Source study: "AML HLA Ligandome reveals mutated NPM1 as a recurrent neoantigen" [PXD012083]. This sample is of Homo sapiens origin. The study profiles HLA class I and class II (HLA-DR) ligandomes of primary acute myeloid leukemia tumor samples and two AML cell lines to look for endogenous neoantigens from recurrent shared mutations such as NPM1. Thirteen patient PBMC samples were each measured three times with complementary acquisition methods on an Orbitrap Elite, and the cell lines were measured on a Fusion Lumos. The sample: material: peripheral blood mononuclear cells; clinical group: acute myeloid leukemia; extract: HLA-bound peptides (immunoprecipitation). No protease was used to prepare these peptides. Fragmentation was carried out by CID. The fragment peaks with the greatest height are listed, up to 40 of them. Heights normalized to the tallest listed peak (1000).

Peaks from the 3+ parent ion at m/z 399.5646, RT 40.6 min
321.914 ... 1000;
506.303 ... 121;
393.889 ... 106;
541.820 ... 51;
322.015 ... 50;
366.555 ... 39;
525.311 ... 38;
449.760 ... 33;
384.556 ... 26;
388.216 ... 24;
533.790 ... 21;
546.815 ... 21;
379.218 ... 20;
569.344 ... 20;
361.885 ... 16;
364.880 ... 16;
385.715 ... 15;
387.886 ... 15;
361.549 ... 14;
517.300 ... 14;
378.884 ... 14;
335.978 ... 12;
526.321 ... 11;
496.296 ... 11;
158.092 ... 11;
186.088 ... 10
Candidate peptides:
1) NAIKKYQKGF	90%
Chemical formula: C56H89N15O14 | Precursor mass error: +0.5 ppm | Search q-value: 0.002 | Source protein: Probable rRNA-processing protein EBP2 (EBNA1BP2, Q99848) | Protein positions: 197-206 | Organism: Homo sapiens | Observed mass: 1195.672 Da | Order not fixed by the main ion series: K5-F10
What each peak is: 158.092 [a2] | 186.088 [b2] | 361.549 [y9(3+)] | 361.885 [y9(3+) M+1] | 385.715 [y6(2+)] | 393.889 [p-NH3(3+)] | 449.760 [y7(2+)] | 506.303 [y8(2+)] | 541.820 [y9(2+)]